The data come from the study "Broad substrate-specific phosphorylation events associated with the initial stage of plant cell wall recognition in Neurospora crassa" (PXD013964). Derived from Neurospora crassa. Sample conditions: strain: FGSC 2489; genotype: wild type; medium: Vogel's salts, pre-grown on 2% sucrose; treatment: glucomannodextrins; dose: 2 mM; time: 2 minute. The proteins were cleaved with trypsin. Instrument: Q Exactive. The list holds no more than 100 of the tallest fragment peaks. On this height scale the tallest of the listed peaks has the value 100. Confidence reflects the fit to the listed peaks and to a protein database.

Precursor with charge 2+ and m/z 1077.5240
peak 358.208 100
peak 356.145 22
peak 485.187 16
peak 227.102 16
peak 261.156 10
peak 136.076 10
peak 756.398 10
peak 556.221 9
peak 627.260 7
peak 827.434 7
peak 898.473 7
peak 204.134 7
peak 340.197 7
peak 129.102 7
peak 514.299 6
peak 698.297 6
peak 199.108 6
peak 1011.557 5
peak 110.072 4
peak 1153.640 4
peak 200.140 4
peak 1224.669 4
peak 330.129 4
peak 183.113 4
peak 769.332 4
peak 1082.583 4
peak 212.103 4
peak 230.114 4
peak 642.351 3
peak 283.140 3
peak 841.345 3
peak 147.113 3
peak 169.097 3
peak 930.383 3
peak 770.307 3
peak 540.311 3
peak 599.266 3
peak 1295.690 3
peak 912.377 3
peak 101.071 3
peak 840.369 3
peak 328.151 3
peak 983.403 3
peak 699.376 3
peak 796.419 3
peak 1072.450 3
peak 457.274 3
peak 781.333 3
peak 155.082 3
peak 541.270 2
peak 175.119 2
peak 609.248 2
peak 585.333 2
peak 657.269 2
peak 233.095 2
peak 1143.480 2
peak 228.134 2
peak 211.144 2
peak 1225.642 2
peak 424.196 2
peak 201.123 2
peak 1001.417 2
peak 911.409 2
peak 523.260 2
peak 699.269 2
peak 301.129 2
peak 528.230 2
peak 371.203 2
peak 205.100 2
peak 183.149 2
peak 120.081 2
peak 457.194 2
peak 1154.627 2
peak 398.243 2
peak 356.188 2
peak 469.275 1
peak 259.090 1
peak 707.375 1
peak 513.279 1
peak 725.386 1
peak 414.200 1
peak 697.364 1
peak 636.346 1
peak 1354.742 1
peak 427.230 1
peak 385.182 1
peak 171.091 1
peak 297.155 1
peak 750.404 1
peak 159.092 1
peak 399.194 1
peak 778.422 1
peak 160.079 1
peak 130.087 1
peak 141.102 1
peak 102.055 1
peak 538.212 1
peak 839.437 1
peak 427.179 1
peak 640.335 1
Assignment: MTPEEEAAAAAALAAGGGAGVPGGK (prob. 99%)
Molecular formula: C90H148N26O33S
Mass error: -4.1 ppm
Explained intensity: 72%
Bonds covered: 18 of 24
From protein: Large ribosomal subunit protein bL31m (mrpl36, Q1K7L7)
Fragment ions:
- y4, 358.208
- PEE internal, 356.145
- PEEE internal, 485.187
- PE internal, 227.102
- y3, 261.156
- y10, 756.398
- PEEEA internal, 556.221
- PEEEAA internal, 627.260
- y11, 827.434
- y12, 898.473
- y2, 204.134
- y4-H2O, 340.197
- y1-H2O, 129.102
- y6, 514.299
- TP internal, 199.108
- y13, 1011.557
- y15, 1153.640
- y16, 1224.669
- EEA internal, 330.129
- y14, 1082.583
- PGG internal, 212.103
- y8, 642.351
- b8-H2O, 841.345
- y1, 147.113
- b9, 930.383
- b7-H2O, 770.307
- y17, 1295.690
- b9-H2O, 912.377
- TPE internal, 328.151
- b10-H2O, 983.403
- y9, 699.376
- b11, 1072.450
- y5, 457.274
- PG internal, 155.082
- y7, 585.333
- b2, 233.095
- b12, 1143.480
- AGV internal, 228.134
- b10, 1001.417
- b6-H2O, 699.269
- a2, 205.100
- TPEE internal, 457.194
- EE internal, 259.090
- y1-NH3, 130.087
- imm(E), 102.055
- y21-H2O++, 839.437